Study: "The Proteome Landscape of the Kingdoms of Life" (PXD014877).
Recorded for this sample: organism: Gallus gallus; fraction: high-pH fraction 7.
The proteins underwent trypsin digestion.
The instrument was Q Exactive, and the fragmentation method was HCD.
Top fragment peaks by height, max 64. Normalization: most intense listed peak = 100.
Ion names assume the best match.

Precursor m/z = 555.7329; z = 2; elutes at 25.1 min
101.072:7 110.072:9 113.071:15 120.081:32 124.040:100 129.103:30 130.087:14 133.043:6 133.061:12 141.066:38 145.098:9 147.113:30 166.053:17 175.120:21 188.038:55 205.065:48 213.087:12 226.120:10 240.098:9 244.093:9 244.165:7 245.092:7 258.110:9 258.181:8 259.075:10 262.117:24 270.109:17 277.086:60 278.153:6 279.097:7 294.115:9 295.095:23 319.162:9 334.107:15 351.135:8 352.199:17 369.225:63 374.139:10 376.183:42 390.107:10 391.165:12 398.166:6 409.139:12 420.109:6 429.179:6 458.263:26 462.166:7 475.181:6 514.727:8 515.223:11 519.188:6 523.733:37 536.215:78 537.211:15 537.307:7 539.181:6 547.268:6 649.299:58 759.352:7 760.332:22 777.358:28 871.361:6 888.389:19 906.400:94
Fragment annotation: 147.11 y1 +K | 319.16 y3 +GD | 376.18 y4 +G | 536.22 y5 +C(cam) | 649.30 y6 +I | 777.36 y7 +Q | 906.40 y8 +E | 205.07 b2 +GM(ox) | 334.11 b3 +E | 462.17 b4 +Q | 129.10 y1-H2O | 130.09 y1-NH3 | 519.19 y5-NH3 | 759.35 y7-H2O | 760.33 y7-NH3 | 888.39 y8-H2O | 141.07 b2-CH4SO | 270.11 b3-CH4SO | 398.17 b4-CH4SO | 523.73 precursor-CH4SO++ | 390.11 internal C(cam)GGD | 101.07 Q immonium | 133.04 C(cam) immonium
Leading candidate: GM(ox)EQIC(cam)GGDK
How sure: confident, 99%
Elemental formula: C42H71N13O18S2
Error: +2.8 ppm
Share of listed intensity explained: 47%
Protein: Atlastin GTPase 2 (ATL2, A0A8V0YZF6)
Protein positions: 413-422
Species: Gallus gallus
Order not shown by the fragments: G1-M2, G8-D9